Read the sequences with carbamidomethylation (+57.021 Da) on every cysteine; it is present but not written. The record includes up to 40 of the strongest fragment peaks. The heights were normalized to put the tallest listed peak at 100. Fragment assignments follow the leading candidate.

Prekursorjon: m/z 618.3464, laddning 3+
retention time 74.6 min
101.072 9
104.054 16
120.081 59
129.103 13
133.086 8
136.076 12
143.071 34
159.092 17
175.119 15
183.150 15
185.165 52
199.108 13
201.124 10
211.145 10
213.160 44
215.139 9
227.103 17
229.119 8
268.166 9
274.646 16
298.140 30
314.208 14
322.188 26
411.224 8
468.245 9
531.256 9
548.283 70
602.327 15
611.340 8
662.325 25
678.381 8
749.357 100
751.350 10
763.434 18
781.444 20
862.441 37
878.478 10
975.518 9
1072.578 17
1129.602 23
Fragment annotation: 175.119 (y1); 322.188 (y2); 548.283 (y4); 274.646 (y4++); 662.325 (y5); 749.357 (y6); 862.441 (y7); 975.518 (y8); 1072.578 (y9); 1129.602 (y10); 213.160 (b2); 314.208 (b3); 611.340 (b6); 781.444 (b8); 531.256 (y4-NH3); 763.434 (b8-H2O); 185.165 (a2); 183.150 (int. PL-CO); 199.108 (int. TP); 201.124 (int. LS); 211.145 (int. PL); 215.139 (int. LT); 227.103 (int. PE); 268.166 (int. LGP); 298.140 (int. PEA); 411.224 (int. PEAL); 468.245 (int. PEALG); 120.081 (imm(F))
Ranking:
1. VLTPEALGPLLSNPEFR | confident, 99%
PTMs: none | Mass error: +4.3 ppm | Explained intensity: 81% | Neutral mass: 1852.017 Da | Order not shown by the fragments: V1-L2, P4-A6, P14-E15

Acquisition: The material is from Actinia fragacea. Conditions of this sample: extract: SDT buffer protein extract, trypsin digest. The protein sample was treated with trypsin for digestion. Instrument used: Q Exactive HF. Fragmentation used: HCD.